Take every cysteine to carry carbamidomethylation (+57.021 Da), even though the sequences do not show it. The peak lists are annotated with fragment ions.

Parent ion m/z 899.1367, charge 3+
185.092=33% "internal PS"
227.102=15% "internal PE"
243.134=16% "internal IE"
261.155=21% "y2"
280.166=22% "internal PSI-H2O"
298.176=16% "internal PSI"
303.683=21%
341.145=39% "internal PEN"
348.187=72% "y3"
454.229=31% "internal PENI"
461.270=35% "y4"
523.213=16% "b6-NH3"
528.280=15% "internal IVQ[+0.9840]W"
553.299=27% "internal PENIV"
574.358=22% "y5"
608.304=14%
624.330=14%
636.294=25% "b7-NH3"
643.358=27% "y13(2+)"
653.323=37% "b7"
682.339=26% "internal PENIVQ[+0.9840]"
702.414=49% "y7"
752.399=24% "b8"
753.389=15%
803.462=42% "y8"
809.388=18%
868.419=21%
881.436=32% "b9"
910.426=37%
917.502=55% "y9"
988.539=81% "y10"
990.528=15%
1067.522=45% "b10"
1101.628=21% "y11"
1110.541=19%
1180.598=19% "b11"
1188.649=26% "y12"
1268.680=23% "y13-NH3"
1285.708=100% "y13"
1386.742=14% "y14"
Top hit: AGAPENIVQ[+0.9840]WIETPSIANTGALISNK 95%
PTMs: deamidation on Q9 | Explained intensity: 86% | Bond coverage: 17 of 25 | Protein match: Aldehyde-alcohol dehydrogenase (adhE, Q8DWB9) | Protein positions: 171-196 | Taxon: Streptococcus mutans

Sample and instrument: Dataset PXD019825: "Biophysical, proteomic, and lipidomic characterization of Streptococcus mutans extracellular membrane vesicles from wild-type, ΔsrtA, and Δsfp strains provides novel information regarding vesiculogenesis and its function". Sample origin: Streptococcus mutans serotype C. Enzyme used for proteolysis: trypsin. Spectrometer: Q Exactive HF.